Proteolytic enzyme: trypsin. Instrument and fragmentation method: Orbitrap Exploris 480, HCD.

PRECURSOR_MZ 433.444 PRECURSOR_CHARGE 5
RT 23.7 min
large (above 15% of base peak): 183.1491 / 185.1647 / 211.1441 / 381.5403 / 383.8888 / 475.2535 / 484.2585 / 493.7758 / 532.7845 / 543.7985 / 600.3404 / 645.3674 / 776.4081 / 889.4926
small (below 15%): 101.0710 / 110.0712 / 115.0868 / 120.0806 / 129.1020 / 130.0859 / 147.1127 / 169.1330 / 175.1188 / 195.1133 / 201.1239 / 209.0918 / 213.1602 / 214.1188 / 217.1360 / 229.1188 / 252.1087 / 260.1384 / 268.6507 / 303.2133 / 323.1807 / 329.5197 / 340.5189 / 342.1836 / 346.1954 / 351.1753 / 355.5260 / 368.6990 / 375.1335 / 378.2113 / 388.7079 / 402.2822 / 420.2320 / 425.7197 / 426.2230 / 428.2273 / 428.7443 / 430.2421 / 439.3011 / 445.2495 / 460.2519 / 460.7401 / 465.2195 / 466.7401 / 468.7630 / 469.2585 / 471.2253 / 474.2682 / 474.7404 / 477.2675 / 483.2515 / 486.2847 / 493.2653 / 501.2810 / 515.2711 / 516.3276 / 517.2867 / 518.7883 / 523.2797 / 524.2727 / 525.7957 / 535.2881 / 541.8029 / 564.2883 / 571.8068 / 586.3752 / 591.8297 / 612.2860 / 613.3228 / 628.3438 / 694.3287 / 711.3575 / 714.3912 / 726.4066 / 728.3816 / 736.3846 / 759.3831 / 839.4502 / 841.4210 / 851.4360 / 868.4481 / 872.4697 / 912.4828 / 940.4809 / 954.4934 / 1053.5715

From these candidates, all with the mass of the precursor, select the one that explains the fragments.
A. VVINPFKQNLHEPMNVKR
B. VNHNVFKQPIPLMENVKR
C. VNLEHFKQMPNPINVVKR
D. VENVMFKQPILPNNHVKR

B

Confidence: almost certain, 99%
Explained peaks:
- y1, 175.1188
- y2, 303.2133
- y3, 402.2822
- y4, 516.3276
- y5, 645.3674
- y6, 776.4081
- y6^2+, 388.7079
- y7, 889.4926
- y7^2+, 445.2495
- y8^2+, 493.7758
- y8^3+, 329.5197
- b2, 214.1188
- b3, 351.1753
- b4, 465.2195
- b5, 564.2883
- b6, 711.3575
- b7, 839.4502
- b7^2+, 420.2320
- b8^2+, 484.2585
- b9^2+, 532.7845
- b9^3+, 355.5260
- y5-NH3, 628.3438
- y6-NH3, 759.3831
- y7-NH3, 872.4697
- y9-NH3^2+, 541.8029
- b6-NH3, 694.3287
- b8-H2O^2+, 475.2535
- b9-NH3^2+, 524.2727
- PI-CO internal, 183.1491
- PI internal, 211.1441
- NH internal, 252.1087
- PLM internal, 342.1836
- MEN internal, 375.1335
- PLME internal, 471.2253
- FKQP internal, 501.2810
- immonium Q, 101.0710
- immonium H, 110.0712
- immonium F, 120.0806